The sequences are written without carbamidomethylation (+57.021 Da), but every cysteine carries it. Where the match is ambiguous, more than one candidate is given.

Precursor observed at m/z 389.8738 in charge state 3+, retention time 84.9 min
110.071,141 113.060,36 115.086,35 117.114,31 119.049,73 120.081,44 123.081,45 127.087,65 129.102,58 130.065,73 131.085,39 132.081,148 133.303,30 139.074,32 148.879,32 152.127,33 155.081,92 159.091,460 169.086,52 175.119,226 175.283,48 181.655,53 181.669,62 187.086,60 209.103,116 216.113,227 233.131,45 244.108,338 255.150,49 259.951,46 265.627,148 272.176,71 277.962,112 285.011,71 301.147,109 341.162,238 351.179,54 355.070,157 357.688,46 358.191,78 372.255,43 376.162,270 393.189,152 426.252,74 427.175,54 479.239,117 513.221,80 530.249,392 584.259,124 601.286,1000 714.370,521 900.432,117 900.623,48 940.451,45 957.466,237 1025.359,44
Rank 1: LPGWIAHW(diox)R [90%]
Elemental formula: C56H78N16O12; Theoretical neutral mass: 1166.5985 Da; Error: +0.9 ppm; Bond coverage: 6 of 8; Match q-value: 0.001; From protein: Citrate synthase 1 (gltA2, P9WPD5); Location: 392-400; Taxon: Mycobacterium tuberculosis
Annotation: {"y(4)": 601.286, "y(5)": 714.370, "imm. W": 159.091, "y(3)": 530.249, "internal-GW": 244.108, "y(2)-NH3": 376.162, "internal-PGW": 341.162, "y(7)": 957.466, "internal-GW-CO": 216.113, "y(1)": 175.119, "y(2)": 393.189, "y(3)²⁺": 265.627, "imm. H": 110.071, "y(4)-NH3": 584.259, "y(7)²⁺": 479.239, "internal-AH": 209.103, "y(4)²⁺": 301.147, "internal-PG": 155.081, "y(3)-NH3": 513.221, "internal-PG-CO": 127.087, "internal-AHW(diox)": 427.175, "y(5)²⁺": 357.688, "y(7)-NH3": 940.451}

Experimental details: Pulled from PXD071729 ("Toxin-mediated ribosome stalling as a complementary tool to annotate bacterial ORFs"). Species: Mycobacterium tuberculosis H37Rv. Proteins were proteolysed with trypsin. MS used: Orbitrap Eclipse.